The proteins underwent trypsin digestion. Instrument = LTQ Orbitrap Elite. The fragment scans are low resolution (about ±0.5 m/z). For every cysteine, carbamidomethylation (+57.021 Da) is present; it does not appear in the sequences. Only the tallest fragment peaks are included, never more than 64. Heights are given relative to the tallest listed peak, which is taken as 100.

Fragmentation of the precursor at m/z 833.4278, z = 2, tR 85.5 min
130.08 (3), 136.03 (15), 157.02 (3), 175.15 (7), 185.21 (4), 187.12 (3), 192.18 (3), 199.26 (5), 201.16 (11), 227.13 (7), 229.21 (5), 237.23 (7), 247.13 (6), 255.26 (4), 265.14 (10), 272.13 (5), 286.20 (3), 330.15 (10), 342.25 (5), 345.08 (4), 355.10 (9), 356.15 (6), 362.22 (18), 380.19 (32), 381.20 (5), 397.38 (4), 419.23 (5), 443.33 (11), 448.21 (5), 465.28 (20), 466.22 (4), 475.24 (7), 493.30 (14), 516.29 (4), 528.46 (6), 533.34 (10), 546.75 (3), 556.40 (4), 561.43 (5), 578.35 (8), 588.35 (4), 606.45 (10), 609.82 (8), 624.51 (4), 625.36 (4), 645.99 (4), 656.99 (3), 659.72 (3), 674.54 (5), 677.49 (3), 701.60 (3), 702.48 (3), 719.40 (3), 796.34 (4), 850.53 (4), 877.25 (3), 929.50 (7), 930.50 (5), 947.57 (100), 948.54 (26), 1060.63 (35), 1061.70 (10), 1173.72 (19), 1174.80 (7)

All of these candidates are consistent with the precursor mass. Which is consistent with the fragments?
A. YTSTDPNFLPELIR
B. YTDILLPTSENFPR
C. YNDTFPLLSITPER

Answer: B (YTDILLPTSENFPR). Matched b and y fragment ions: 3 for A, 14 for B and 2 for C.

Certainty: 99%
Assignments: y1+ = 175.15, a2+ = 237.23, b2-H2O+ = 247.13, y2-NH3+ = 255.26, b2+ = 265.14, y2+ = 272.13, b3-H2O+ = 362.22, b3+ = 380.19, b3+ iso1 = 381.20, y3+ = 419.23, a4+ = 465.28, b4-H2O+ = 475.24, b4+ = 493.30, y4-NH3+ = 516.29, y4+ = 533.34, a5+ = 578.35, b5-H2O+ = 588.35, b5+ = 606.45, b6+ = 719.40, y7+ = 850.53, y8-H2O+ = 929.50, y8+ = 947.57, y8+ iso1 = 948.54, y9+ = 1060.63, y9+ iso1 = 1061.70, y10+ = 1173.72, y10+ iso1 = 1174.80